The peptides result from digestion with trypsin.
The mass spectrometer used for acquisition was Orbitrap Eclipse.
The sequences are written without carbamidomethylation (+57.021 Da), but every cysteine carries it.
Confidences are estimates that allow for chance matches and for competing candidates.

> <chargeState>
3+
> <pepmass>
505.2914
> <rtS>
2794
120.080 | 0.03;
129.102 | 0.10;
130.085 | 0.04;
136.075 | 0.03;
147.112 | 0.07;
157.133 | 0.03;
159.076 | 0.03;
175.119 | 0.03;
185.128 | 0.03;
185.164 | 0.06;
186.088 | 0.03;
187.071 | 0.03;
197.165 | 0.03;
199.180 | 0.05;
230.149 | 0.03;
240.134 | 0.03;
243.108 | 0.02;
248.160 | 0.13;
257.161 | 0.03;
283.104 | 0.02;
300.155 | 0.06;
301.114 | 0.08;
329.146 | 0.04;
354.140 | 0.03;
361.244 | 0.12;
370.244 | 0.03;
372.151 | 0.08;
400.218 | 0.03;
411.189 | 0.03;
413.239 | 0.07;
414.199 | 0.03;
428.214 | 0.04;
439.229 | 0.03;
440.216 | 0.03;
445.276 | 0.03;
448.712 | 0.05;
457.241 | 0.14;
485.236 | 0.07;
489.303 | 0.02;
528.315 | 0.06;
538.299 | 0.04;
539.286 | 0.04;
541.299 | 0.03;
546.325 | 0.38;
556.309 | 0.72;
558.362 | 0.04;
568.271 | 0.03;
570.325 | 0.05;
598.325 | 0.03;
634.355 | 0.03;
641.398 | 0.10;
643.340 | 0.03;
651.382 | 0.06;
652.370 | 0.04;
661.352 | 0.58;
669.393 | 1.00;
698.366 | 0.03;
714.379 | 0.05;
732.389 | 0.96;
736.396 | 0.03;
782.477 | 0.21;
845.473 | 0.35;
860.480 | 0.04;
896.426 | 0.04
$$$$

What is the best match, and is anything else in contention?
KQAEVLLADGQLTK
Conf.: 99%
Other contenders: nothing close

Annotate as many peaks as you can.
120.080: b2-18^2 | 129.102: y1-18 | 130.085: y1-17 | 147.112: y1 | 157.133: int(LA-28) | 159.076: int(AD-28) | 185.128: int(LA) | 186.088: int(GQ) | 187.071: int(AD) | 230.149: y2-18 | 240.134: b2-17 | 248.160: y2 | 257.161: b2 | 300.155: int(AEV) | 301.114: int(DGQ) | 329.146: int(QAE) | 361.244: y3 | 372.151: int(ADGQ) | 400.218: int(GQLT) | 413.239: int(AEVL) | 414.199: int(DGQL) | 428.214: int(QAEV) | 439.229: b4-18 | 440.216: b4-17 | 457.241: b4 | 489.303: y4 | 528.315: y5-18 | 538.299: b5-18 | 539.286: b5-17 | 546.325: y5 | 556.309: b5 | 641.398: a6 | 643.340: y6-18 | 651.382: b6-18 | 652.370: b6-17 | 661.352: y6 | 669.393: b6 | 714.379: y7-18 | 732.389: y7 | 782.477: b7 | 845.473: y8

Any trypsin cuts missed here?
No cut occurred after K1, so the count is 1.